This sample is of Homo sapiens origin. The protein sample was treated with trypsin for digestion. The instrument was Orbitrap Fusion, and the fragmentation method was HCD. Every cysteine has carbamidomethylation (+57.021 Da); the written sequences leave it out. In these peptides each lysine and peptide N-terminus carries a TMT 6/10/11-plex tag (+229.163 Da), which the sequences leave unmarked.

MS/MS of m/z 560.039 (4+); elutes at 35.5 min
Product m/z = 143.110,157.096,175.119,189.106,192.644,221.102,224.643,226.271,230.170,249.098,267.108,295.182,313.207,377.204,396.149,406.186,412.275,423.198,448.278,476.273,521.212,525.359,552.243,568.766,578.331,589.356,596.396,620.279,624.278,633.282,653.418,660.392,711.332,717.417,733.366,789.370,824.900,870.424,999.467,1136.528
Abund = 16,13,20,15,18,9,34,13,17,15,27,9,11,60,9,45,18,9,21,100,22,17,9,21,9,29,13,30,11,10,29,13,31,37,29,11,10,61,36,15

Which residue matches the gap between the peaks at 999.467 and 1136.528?
Observed difference: 137.061. Matching residue: histidine (H). Residue mass: 137.059.

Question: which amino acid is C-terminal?
R = arginine.

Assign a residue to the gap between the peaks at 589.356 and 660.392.
Observed 71.036, residue mass 71.037, matched to alanine (A).

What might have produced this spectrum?
- M[+15.9949]VLAGVGVEHEHLVDCAR [confident]

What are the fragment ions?
- b2, 476.273
- y7, 870.424
- b1, 377.204
- y3, 406.186
- b5, 717.417
- y8, 999.467
- y12^2, 711.332
- y5, 620.279
- b3, 589.356
- b5-CH4SO, 653.418
- y6, 733.366
- int(EH), 267.108
- y4, 521.212
- a2, 448.278
- y9^2, 568.766
- y1, 175.119
- b2-CH4SO, 412.275
- cleaved tag, 230.170
- b3-CH4SO, 525.359
- y9, 1136.528
- int(EH-H2O), 249.098
- int(GV), 157.096
- b4-CH4SO, 596.396
- b4, 660.392
- y14^2, 789.370
- y10-H2O^2, 624.278
- y15^2, 824.900
- y10^2, 633.282
- int(EHE), 396.149
- int(GVEH), 423.198

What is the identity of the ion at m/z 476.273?
m/z 476.273 is b2: the first 2 residues (MV), charge 1+.

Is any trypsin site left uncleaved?
No missed sites.

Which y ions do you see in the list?
y1, y3, y4, y5, y6, y7, y8, y9, y10, y12, y14 and y15.